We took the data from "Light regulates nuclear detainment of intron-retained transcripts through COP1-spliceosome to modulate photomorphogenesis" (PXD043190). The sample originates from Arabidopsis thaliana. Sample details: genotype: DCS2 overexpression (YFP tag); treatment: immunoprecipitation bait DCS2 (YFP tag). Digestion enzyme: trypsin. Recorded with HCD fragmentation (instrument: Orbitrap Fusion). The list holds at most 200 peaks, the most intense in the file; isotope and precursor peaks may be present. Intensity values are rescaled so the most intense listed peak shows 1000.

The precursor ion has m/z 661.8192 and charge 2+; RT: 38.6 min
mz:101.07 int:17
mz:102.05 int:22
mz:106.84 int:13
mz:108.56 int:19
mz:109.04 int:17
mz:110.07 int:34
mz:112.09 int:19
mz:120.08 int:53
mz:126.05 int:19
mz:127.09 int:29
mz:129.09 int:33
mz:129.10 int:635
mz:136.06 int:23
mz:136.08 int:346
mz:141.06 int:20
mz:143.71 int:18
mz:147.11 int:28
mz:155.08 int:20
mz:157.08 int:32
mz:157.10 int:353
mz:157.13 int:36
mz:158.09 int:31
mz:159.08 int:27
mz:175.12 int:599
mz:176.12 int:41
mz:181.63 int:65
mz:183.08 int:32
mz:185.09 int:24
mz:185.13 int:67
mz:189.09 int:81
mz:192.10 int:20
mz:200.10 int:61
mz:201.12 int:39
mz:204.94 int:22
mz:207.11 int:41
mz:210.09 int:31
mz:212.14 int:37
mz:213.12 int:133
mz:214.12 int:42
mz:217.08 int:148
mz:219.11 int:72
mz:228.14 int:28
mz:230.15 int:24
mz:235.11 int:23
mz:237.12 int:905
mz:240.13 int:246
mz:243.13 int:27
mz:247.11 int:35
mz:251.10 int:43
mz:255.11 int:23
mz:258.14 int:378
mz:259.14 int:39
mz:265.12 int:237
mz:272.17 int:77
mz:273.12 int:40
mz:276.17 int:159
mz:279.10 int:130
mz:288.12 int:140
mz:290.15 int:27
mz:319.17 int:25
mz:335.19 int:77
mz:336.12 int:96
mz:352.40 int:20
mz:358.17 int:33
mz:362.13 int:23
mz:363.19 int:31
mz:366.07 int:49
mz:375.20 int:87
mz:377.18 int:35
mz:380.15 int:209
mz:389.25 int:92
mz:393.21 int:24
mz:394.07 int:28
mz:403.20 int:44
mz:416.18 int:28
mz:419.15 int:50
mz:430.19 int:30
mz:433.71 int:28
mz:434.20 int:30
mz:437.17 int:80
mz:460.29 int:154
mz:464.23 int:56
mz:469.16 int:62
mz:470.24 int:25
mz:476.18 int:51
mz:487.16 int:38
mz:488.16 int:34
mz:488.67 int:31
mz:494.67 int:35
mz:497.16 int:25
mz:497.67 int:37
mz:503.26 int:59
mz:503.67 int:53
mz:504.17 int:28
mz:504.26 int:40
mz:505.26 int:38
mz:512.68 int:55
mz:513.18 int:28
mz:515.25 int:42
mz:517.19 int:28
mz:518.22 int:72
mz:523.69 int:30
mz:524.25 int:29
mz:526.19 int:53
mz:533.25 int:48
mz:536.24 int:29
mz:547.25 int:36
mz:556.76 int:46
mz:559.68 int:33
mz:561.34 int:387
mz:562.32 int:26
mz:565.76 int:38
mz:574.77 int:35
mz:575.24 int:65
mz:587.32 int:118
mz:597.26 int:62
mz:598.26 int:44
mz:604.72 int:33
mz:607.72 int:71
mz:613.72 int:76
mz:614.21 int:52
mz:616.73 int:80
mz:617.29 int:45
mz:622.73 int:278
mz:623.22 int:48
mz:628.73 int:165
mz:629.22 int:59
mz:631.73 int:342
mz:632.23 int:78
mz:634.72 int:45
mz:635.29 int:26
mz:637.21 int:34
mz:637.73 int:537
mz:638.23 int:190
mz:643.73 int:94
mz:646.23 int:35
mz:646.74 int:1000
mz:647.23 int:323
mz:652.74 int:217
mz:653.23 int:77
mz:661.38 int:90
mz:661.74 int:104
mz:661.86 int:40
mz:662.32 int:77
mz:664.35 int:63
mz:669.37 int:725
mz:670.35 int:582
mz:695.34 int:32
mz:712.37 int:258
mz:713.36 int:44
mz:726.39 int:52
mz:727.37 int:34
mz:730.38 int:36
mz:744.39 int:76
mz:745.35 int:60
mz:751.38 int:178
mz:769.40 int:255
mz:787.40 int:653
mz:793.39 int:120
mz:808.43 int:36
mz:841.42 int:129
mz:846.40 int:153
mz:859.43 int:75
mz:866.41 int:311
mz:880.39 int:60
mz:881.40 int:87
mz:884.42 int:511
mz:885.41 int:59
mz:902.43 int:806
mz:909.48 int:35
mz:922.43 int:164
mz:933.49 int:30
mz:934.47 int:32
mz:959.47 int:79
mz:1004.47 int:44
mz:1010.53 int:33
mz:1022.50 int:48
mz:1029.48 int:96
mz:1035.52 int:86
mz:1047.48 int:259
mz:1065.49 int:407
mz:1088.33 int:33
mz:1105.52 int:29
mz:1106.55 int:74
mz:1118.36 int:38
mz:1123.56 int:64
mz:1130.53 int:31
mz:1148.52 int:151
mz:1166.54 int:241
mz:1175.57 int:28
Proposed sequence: SEALEETVTSEK - fairly confident, 90%
Formula: C54H91N13O25
Mass error: -0.8 ppm
Matched intensity: 11%
Backbone bonds with an ion: 8 of 11
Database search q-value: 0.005
Peptide ends: one end was not made by the enzyme
Order not fixed by the main ion series: S1-E2, T7-V8, T9-S10
Assignments:
147.11 y1
464.23 y4
664.35 y6
793.39 y7
922.43 y8
1035.52 y9
1106.55 y10
217.08 b2
288.12 b3
1047.48 b10
129.10 y1-H2O
258.14 y2-H2O
1029.48 b10-H2O
189.09 a2
102.05 imm(E)